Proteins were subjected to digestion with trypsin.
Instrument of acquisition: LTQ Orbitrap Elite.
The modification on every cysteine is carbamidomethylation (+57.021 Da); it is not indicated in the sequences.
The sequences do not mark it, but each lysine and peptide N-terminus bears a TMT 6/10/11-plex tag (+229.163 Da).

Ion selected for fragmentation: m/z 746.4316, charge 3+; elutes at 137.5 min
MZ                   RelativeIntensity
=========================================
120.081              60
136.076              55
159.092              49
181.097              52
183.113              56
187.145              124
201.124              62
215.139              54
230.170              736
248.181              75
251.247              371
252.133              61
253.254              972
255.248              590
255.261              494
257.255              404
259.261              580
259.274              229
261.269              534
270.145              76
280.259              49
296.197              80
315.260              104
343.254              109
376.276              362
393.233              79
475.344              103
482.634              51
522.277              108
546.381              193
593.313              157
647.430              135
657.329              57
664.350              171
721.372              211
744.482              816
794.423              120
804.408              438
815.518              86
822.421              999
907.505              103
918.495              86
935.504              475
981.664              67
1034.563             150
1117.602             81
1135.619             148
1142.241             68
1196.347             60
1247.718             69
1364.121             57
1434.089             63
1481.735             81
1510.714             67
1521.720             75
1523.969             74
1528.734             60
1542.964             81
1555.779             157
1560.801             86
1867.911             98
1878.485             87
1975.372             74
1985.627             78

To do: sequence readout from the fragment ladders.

Precursor: m/z 746.4316; charge: 3+; neutral mass: 2236.273 Da.

In the y series, reading runs from the C-terminus and begins at water plus a proton (19.018):
y1 376.276: +357.258 = K(+229.16)
y2 475.344: +99.068 = V
y3 546.381: +71.037 = A
y4 647.430: +101.049 = T
y5 744.482: +97.052 = P
y6 815.518: +71.036 = A
Step from the final y ion to the whole peptide (MH+): 1421.76 = a gap of unknown composition

Here is the b series, read from the N-terminus and starting from a proton (1.007):
b1 393.233: +392.226 = Y with the terminal +229.16
b2 522.277: +129.044 = E
b3 593.313: +71.036 = A
b4 664.350: +71.037 = A
b5 721.372: +57.022 = G
b6 822.421: +101.049 = T
b7 935.504: +113.083 = L/I
b8 1034.563: +99.059 = V
b9 1135.619: +101.056 = T

Joining the ladders at b 1135.619 and y 815.518: 287.15 = a gap that fits M + R (order open)

From these steps alone: YEAAGTLVT[287.15 Da]APTAVK. L stands for leucine or isoleucine, which have the same mass.

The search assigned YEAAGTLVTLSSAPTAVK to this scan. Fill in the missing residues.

Gap 287.15 -> LSS (287.148)
Whole peptide: calculated 2236.272 Da, measured 2236.273.

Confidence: 0.99
Annotation: [(376.276, "y_1"), (475.344, "y_2"), (546.381, "y_3"), (647.430, "y_4"), (744.482, "y_5"), (815.518, "y_6"), (393.233, "b_1"), (522.277, "b_2"), (593.313, "b_3"), (664.350, "b_4"), (721.372, "b_5"), (822.421, "b_6"), (935.504, "b_7"), (1034.563, "b_8"), (1135.619, "b_9"), (804.408, "b_6-H2O"), (1117.602, "b_9-H2O"), (794.423, "a_6"), (907.505, "a_7"), (252.133, "internal APT-H2O"), (270.145, "internal APT"), (136.076, "imm Y"), (230.170, "cleaved tag")]